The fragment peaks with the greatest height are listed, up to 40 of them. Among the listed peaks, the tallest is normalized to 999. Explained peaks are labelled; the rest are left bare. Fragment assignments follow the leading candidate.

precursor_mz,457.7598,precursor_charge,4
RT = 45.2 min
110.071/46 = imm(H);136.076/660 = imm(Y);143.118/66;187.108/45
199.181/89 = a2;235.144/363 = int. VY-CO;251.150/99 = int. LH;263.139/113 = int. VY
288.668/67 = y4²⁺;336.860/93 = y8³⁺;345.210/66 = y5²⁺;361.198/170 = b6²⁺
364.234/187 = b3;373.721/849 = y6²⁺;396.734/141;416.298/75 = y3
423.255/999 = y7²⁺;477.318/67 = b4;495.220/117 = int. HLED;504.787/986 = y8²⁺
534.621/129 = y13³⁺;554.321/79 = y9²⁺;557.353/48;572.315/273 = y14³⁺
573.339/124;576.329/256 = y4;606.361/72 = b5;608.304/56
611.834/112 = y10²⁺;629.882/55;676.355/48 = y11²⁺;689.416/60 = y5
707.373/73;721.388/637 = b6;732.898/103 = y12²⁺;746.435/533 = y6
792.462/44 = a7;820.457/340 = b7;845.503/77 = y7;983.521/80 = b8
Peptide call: LLHLEDVYVGLC(cam)LRK [99%]
Modifications: carbamidomethylation on C12; Formula: C83H138N22O22S; Calculated monoisotopic mass: 1827.0077 Da; Precursor mass error: +1.3 ppm; Bond coverage: 12 of 14; Precursor neutral mass: 1827.010 Da; Order not shown by the fragments: L13-K15

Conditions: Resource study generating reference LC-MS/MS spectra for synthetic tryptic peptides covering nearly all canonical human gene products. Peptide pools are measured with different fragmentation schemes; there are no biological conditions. Sample details: run type: standard. Frag. method: HCD. No biological sample was used; the peptides were synthesised.